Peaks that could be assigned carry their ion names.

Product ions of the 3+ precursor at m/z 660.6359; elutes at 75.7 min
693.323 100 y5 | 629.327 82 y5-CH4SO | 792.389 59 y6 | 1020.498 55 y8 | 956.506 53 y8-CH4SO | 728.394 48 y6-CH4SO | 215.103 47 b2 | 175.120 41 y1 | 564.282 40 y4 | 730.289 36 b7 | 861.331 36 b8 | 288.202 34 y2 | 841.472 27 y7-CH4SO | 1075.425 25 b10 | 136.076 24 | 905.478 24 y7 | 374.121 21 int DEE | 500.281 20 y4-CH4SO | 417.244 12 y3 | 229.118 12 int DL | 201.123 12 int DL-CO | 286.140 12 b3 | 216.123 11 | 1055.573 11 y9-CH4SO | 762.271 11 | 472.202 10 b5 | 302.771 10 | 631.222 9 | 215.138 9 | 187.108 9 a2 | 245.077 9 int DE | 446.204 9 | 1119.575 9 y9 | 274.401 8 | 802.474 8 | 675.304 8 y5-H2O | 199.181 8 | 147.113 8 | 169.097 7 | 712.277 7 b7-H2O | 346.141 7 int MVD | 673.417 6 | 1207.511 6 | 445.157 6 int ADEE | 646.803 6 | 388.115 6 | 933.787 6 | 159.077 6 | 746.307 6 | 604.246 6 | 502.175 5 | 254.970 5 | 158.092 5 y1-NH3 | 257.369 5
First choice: VDAADEEMVDLVEM[Oxidation]EIR, 99%
PTMs: oxidation on M14
Chemical formula: C81H134N20O33S2
Calculated monoisotopic mass: 1978.8864 Da
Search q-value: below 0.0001
Residues the ladder does not order: V1-D2, A4-D5

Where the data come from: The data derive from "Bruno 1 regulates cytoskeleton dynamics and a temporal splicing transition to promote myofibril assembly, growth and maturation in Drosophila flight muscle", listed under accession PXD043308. The sample under study is from Drosophila melanogaster. The sample: material: flight muscle. Proteolytic enzyme: trypsin. Spectra were acquired by HCD fragmentation; the instrument was Q Exactive HF.